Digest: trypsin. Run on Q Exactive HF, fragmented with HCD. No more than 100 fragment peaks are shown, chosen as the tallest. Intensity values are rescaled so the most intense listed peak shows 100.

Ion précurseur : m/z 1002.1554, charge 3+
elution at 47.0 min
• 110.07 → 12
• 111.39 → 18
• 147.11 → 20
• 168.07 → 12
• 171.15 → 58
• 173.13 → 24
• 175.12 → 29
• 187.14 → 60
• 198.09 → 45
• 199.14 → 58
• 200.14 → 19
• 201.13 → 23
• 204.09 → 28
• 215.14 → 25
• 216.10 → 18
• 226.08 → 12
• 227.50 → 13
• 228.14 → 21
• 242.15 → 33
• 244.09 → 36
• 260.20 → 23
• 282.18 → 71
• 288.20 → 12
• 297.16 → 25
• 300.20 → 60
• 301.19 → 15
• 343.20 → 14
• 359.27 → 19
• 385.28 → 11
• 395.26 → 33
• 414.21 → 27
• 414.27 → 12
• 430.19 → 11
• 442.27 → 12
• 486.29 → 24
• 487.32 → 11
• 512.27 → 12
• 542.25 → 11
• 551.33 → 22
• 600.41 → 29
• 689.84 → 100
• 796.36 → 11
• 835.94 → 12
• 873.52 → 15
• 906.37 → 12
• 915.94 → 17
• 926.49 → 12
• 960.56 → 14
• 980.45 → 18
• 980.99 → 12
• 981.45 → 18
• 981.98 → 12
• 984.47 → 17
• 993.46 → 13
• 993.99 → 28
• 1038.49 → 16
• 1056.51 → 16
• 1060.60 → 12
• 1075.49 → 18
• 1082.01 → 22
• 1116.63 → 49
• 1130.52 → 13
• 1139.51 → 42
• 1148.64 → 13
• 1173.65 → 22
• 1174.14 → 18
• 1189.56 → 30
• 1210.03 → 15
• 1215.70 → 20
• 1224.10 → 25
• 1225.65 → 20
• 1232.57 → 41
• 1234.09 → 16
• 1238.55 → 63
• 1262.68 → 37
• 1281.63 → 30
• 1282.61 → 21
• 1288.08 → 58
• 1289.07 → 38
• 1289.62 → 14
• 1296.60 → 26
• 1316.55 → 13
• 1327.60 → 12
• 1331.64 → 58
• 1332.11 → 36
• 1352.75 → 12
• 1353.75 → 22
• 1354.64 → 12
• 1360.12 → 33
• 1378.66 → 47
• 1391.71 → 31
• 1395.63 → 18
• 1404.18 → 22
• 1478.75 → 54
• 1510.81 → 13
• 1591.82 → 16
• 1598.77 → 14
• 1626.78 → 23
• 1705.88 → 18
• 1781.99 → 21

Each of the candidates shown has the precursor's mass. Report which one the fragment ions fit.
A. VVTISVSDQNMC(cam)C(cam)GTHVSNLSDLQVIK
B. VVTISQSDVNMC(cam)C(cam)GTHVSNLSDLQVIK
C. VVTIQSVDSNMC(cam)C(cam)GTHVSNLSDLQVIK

Option C: VVTIQSVDSNMC(cam)C(cam)GTHVSNLSDLQVIK. Matched b and y ions by option: 16 for A, 16 for B and 19 for C.

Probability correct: 0.99
Fragment annotation: 147.11 y1 | 260.20 y2 | 359.27 y3 | 487.32 y4 | 600.41 y5 | 1116.63 y10 | 1215.70 y11 | 1352.75 y12 | 1510.81 y14 | 835.94 y15++ | 915.94 y16++ | 981.45 y17++ | 1038.49 y18++ | 1082.01 y19++ | 1139.51 y20++ | 1232.57 y22++ | 1296.60 y23++ | 199.14 b2 | 300.20 b3 | 1130.52 y20-H2O++ | 1288.08 y23-NH3++ | 282.18 b3-H2O | 395.26 b4-H2O | 171.15 a2 | 343.20 int TIQ | 430.19 int QSVD | 442.27 int VTIQ | 110.07 imm. H